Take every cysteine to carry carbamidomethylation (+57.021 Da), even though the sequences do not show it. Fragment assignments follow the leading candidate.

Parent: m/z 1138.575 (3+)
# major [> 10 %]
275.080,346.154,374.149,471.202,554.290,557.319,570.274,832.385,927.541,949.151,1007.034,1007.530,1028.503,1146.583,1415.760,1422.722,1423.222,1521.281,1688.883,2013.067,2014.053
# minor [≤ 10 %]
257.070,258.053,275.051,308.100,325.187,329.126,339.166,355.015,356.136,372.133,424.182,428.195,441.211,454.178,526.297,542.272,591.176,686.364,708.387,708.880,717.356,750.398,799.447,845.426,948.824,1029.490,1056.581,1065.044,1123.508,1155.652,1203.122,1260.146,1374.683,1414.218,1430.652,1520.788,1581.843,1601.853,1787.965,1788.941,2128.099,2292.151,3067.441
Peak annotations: 557.319 [y4]; 686.364 [y5]; 799.447 [y6]; 927.541 [y7]; 1056.581 [y8]; 1155.652 [y9]; 1415.760 [y11]; 708.387 [y11++]; 1601.853 [y12]; 1688.883 [y13]; 1787.965 [y14]; 2013.067 [y16]; 1007.034 [y16++]; 2128.099 [y17]; 1422.722 [y24++]; 1520.788 [y26++]; 275.080 [b2]; 374.149 [b3]; 471.202 [b4]; 570.274 [b5]; 1414.218 [y24-NH3++]; 257.070 [b2-H2O]; 258.053 [b2-NH3]; 356.136 [b3-H2O]; 454.178 [b4-NH3]; 346.154 [a3]; 325.187 [internal PQV]; 441.211 [internal PGATN]; 554.290 [internal PGATNI]; 1007.530 [y16++ 13C]
Leading candidate: CNVPVPGATNIYDPQVSWPYVEKLEPWVR, confident, 99%
Intensity explained: 53%; Observed mass: 3412.703 Da; Order taken from the database: C1-N2, P6-Y12, P14-Q15, P19-Y20, P26-R29

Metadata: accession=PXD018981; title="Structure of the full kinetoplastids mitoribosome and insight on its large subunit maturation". Species listed for the study: Leishmania tarentolae and Trypanosoma cruzi cruzi. The enzyme used for digestion was trypsin. MS/MS acquired on Q Exactive.